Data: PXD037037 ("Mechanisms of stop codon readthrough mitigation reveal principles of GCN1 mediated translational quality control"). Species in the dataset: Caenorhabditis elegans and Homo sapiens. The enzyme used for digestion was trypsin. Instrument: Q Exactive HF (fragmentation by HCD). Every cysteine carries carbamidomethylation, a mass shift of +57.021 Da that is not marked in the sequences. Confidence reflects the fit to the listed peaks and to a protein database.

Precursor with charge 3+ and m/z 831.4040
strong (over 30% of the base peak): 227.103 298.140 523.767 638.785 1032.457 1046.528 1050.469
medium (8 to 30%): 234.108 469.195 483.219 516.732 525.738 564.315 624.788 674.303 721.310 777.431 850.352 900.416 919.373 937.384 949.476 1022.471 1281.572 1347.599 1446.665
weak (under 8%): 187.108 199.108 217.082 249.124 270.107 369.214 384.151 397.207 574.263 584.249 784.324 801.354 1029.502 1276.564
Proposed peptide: SVEMHHESLPEAVPGDNVGFNVK
Reliability: 0.99
Calculated monoisotopic mass: 2491.1802 Da; Bond coverage: 13 of 22; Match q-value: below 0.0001; Species: Caenorhabditis elegans; Measured neutral mass: 2491.190 Da
Peak labels: 1046.528 [y10], 298.140 [b3-H2O], 523.767 [y10 2+], 1050.469 [b9], 1032.457 [b9-H2O], 638.785 [b11 2+], 227.103 [internal PE], 564.315 [y5], 674.303 [b12 2+], 525.738 [b9 2+], 949.476 [y9], 937.384 [b8], 1347.599 [b12], 850.352 [b7], 1022.471 [a9], 919.373 [b8-H2O], 1446.665 [b13], 721.310 [b6], 469.195 [b8 2+], 516.732 [b9-H2O 2+], 483.219 [internal PGDNV], 777.431 [y7], 584.249 [b5], 199.108 [internal PE-CO], 574.263 [b10 2+], 384.151 [internal PGDN], 217.082 [internal ES], 1029.502 [y10-NH3], 397.207 [internal PEAV], 1276.564 [b11], 270.107 [internal PGD], 187.108 [b2]